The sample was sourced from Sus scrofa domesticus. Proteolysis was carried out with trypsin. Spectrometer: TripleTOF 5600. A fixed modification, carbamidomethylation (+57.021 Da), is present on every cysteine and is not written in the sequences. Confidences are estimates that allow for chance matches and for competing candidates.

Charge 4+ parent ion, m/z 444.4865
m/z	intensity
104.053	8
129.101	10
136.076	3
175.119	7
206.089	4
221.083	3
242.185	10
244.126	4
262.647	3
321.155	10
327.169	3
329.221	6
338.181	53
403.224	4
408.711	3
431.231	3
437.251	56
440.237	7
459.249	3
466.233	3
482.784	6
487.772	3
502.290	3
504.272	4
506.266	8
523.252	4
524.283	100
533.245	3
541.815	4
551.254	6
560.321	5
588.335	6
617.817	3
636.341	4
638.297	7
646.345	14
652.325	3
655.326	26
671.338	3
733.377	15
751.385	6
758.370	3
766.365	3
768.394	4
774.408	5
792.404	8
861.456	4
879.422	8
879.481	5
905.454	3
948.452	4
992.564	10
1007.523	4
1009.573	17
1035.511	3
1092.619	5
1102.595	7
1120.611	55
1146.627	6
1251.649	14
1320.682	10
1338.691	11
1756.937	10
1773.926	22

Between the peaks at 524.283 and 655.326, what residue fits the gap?
Measured gap 131.043 versus residue mass 131.040: a match to methionine (M).

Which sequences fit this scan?
LKSPTQHSLQMSVYR (99%)

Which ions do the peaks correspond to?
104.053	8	Imm-M
129.101	10	n/a
136.076	3	Imm-Y
175.119	7	y(1)
206.089	4	n/a
221.083	3	n/a
242.185	10	b(2)
244.126	4	n/a
262.647	3	y(4)++
321.155	10	y(2)-NH3
327.169	3	PTQ internal
329.221	6	b(3)
338.181	53	y(2)
403.224	4	n/a
408.711	3	n/a
431.231	3	b(8)-H2O++
437.251	56	y(3)
440.237	7	b(8)++
459.249	3	n/a
466.233	3	n/a
482.784	6	n/a
487.772	3	b(9)-H2O++
502.290	3	n/a
504.272	4	n/a
506.266	8	y(4)-H2O
523.252	4	n/a
524.283	100	y(4)
533.245	3	n/a
541.815	4	n/a
551.254	6	PTQHS internal
560.321	5	n/a
588.335	6	n/a
617.817	3	b(11)-NH3++
636.341	4	n/a
638.297	7	y(5)-NH3
646.345	14	n/a
652.325	3	n/a
655.326	26	y(5)
671.338	3	n/a
733.377	15	n/a
751.385	6	n/a
758.370	3	y(13)-H2O++
766.365	3	y(6)-NH3
768.394	4	n/a
774.408	5	n/a
792.404	8	b(14)-NH3++
861.456	4	b(8)-H2O
879.422	8	y(7)-NH3
879.481	5	b(8)
905.454	3	n/a
948.452	4	n/a
992.564	10	b(9)
1007.523	4	n/a
1009.573	17	n/a
1035.511	3	n/a
1092.619	5	a(10)
1102.595	7	b(10)-H2O
1120.611	55	b(10)
1146.627	6	n/a
1251.649	14	b(11)
1320.682	10	b(12)-H2O
1338.691	11	b(12)
1756.937	10	n/a
1773.926	22	n/a

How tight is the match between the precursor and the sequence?
With a calculated m/z of 444.4872, the error comes to -1.5 ppm.

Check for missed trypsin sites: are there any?
1, C-terminal to K2.

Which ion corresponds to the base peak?
m/z 524.283 is identified as y(4), representing the last 4 residues (SVYR), charge 1+.

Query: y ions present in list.
y1, y2, y3, y4 and y5.